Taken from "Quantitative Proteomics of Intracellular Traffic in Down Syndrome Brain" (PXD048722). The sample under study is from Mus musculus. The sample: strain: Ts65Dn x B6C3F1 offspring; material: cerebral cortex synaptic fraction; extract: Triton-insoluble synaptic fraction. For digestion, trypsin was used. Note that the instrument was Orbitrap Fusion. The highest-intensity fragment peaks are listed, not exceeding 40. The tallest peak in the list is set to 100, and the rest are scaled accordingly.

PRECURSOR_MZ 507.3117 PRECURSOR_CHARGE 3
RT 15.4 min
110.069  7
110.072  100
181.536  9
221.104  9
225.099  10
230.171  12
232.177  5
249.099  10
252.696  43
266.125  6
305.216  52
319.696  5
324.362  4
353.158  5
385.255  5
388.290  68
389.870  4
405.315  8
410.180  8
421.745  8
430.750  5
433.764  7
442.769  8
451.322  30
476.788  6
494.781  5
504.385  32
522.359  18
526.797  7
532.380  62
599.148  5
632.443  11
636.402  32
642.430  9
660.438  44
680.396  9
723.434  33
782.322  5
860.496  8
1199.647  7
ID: K[+304.2071]VQHSNAK[+304.2071]
Confidence: 85%
Lower-ranked matches: [+304.2071]-KVQHSNAK[+304.2071] [10%]
Modified residues: a TMTpro tag on K1 and a TMTpro tag on K8
Elemental formula: C54[13C]14H116N16[15N]4O18
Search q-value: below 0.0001
Stretches of unproven order: K1-V2
What each peak is (best match):
- imm(H), 110.072
- internal-HS, 225.099
- internal-QH, 266.125
- tag ion, 305.216
- internal-QHS, 353.158
- a1, 405.315
- internal-HSNA, 410.180
- y5-18^2+, 421.745
- y5^2+, 430.750
- b5-18^2+, 433.764
- b5^2+, 442.769
- y1, 451.322
- y6^2+, 494.781
- a2, 504.385
- y2, 522.359
- b7-17^2+, 526.797
- b2, 532.380
- a3, 632.443
- y3, 636.402
- b3-18, 642.430
- b3, 660.438
- y4, 723.434
- y5, 860.496